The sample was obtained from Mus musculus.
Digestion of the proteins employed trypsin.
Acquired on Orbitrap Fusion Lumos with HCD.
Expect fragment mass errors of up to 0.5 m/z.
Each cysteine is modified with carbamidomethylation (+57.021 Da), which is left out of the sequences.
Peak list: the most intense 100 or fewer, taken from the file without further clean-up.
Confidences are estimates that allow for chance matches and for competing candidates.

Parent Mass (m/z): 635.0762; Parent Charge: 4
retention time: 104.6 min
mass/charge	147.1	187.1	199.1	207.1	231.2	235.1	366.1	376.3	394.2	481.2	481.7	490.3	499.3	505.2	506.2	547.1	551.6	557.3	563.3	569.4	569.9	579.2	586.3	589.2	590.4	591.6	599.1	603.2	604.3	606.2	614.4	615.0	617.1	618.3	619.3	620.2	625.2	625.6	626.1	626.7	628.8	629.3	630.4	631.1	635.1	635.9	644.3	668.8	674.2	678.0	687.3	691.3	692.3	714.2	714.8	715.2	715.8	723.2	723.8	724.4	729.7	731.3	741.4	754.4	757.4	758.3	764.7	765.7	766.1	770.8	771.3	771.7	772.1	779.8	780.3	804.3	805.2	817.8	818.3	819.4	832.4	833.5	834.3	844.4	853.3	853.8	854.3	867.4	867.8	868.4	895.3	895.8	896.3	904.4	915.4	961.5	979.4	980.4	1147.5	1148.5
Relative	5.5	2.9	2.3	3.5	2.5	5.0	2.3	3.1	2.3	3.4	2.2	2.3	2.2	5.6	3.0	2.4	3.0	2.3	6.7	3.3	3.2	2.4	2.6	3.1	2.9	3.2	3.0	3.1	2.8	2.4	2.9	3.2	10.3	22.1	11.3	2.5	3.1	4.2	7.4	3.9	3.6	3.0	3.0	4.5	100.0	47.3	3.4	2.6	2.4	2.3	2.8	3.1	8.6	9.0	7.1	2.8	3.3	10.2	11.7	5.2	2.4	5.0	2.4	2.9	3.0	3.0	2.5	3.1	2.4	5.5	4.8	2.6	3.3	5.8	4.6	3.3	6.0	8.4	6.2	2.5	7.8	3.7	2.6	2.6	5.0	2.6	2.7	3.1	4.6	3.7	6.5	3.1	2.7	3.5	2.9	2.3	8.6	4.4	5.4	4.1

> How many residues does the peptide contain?
23 residues long.

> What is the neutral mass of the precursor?
From (m/z − 1.00728) × 4 we get 2536.276 Da.

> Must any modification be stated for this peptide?
Yes, oxidation on M15.

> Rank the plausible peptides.
  SFTPHQQAHIPNSIM[Oxidation]TILEATGK | confident, 99%

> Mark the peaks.
147.1 -> y_1; 376.3 -> y_4; 505.2 -> y_5; 618.3 -> y_6; 731.3 -> y_7; 832.4 -> y_8; 979.4 -> y_9; 235.1 -> b_2; 1147.5 -> b_10; 723.8 -> b_13++; 779.8 -> b_14++; 853.3 -> b_15++; 187.1 -> y_2-NH3; 961.5 -> y_9-H2O; 207.1 -> a_2; 714.2 -> b_13-H2O++ or y_7-NH3; 619.3 -> y_6 M+1; 833.5 -> y_8 M+1; 980.4 -> y_9 M+1; 1148.5 -> b_10 M+1

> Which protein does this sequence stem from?
Symplekin (Sympk, Q80X82), residues 1081 to 1103.

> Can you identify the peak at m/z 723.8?
m/z 723.8, ion b_13++, the first 13 residues (SFTPHQQAHIPNS), charge 2+.